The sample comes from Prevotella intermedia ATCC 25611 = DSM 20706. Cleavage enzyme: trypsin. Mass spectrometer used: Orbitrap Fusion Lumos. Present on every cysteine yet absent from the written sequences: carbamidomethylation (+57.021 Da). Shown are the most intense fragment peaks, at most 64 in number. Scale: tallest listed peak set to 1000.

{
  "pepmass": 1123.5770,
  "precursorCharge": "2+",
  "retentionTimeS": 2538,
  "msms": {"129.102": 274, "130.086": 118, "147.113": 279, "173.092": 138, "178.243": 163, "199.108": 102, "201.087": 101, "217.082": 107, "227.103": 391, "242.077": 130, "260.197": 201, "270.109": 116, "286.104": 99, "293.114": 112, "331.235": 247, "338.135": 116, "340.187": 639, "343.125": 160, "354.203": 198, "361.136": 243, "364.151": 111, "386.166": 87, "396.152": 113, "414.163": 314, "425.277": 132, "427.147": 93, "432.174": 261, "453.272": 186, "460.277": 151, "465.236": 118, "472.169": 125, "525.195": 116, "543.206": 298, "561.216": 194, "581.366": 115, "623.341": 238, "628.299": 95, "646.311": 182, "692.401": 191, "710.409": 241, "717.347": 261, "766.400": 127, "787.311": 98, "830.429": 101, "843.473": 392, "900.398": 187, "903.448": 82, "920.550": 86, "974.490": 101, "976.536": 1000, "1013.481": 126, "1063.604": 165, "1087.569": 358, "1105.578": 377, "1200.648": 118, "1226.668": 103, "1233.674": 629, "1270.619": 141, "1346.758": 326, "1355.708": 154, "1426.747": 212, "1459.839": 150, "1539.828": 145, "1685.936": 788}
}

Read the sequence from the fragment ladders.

The precursor, m/z 1123.5770 with charge state 2+, has neutral mass 2245.139 Da.

The y series is read from the C-terminus and starts from water plus a proton (19.018):
y1 147.113: +128.095 = K
y2 260.197: +113.084 = L/I
y3 331.235: +71.038 = A
y4 460.277: +129.042 = E
y5 623.341: +163.064 = Y
y6 766.400: +143.059 = E(+14.02)
y8 976.536: +210.136 = a gap consistent with L/I + P
y9 1105.578: +129.042 = E
y10 1233.674: +128.096 = K
y11 1346.758: +113.084 = L/I
y12 1459.839: +113.081 = L/I
y14 1685.936: +226.097 = a gap consistent with E + P
MH+ minus the last y ion: 560.21 = residues left unassigned

b ladder, read from the N-terminal end, beginning with a proton (1.007):
b? 361.136: +360.129 = residues left unassigned
b? 432.174: +71.038 = A
b? 561.216: +129.042 = E
b? 787.311: +226.095 = a gap consistent with E + P
b? 900.398: +113.087 = L/I
b? 1013.481: +113.083 = L/I
b? 1270.619: +257.138 = a gap consistent with E + K, or R + T

Putting the steps together: (360.129 Da)AE(226.095 Da)LLKE(210.136 Da)E[Methyl]YEALK. This is not a full sequence. L is written for L/I.

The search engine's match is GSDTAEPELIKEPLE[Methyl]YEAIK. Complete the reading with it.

360.129 Da is GSDT, whose residues add up to 360.128.
226.095 Da is PE, whose residues add up to 226.095.
210.136 Da is PL, whose residues add up to 210.137.
The peptide's calculated mass is 2245.137 Da.

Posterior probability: 90%
What each peak is: 147.113 -> y1, 260.197 -> y2, 331.235 -> y3, 460.277 -> y4, 623.341 -> y5, 766.400 -> y6, 976.536 -> y8, 1105.578 -> y9, 1233.674 -> y10, 1346.758 -> y11, 1459.839 -> y12, 1685.936 -> y14, 843.473 -> y14++, 361.136 -> b4, 432.174 -> b5, 561.216 -> b6, 787.311 -> b8, 900.398 -> b9, 1013.481 -> b10, 1270.619 -> b12, 129.102 -> y1-H2O, 130.086 -> y1-NH3, 1087.569 -> y9-H2O, 242.077 -> b3-H2O, 343.125 -> b4-H2O, 414.163 -> b5-H2O, 543.206 -> b6-H2O, 173.092 -> int(TA), 199.108 -> int(EP-CO), 201.087 -> int(AE), 217.082 -> int(DT), 227.103 -> int(EP), 293.114 -> int(YE), 340.187 -> int(PEL), 354.203 -> int(PLE[Methyl]), 364.151 -> int(YEA), 453.272 -> int(PELI), 581.366 -> int(PELIK), 646.311 -> int(PLE[Methyl]YE), 710.409 -> int(PELIKE), 717.347 -> int(PLE[Methyl]YEA)